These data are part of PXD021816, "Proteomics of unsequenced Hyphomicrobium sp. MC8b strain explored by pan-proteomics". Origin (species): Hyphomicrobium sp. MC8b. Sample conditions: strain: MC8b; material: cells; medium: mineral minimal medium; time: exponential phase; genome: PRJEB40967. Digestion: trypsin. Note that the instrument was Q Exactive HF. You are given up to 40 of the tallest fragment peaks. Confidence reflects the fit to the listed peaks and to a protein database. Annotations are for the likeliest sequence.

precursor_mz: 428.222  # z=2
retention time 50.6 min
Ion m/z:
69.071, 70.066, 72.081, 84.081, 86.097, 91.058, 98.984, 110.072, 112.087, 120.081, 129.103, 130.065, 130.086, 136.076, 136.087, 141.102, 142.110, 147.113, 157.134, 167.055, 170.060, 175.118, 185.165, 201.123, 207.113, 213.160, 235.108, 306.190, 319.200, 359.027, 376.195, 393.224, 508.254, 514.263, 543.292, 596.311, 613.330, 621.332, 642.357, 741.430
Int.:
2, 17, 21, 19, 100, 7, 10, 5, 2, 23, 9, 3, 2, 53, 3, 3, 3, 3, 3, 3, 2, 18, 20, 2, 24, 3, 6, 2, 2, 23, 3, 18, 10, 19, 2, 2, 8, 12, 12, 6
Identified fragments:
- 175.118: y1 +R
- 393.224: y3 +FA
- 508.254: y4 +D
- 621.332: y5 +L
- 235.108: b2 +AY
- 376.195: y3-17
- 207.113: a2
- 86.097: imm(L/I)
- 112.087: imm(R-17)
- 120.081: imm(F)
- 136.076: imm(Y)
Likeliest peptide: AYLDFAR (prob. 90%)
Elemental formula: C40H58N10O11
Monoisotopic mass: 854.4287 Da
Bond coverage: 4 of 6
From protein: DNA-binding transcriptional regulator, AcrR family (SAMN04488557_0207, A0A1I7MTZ3)
Protein positions: 103-109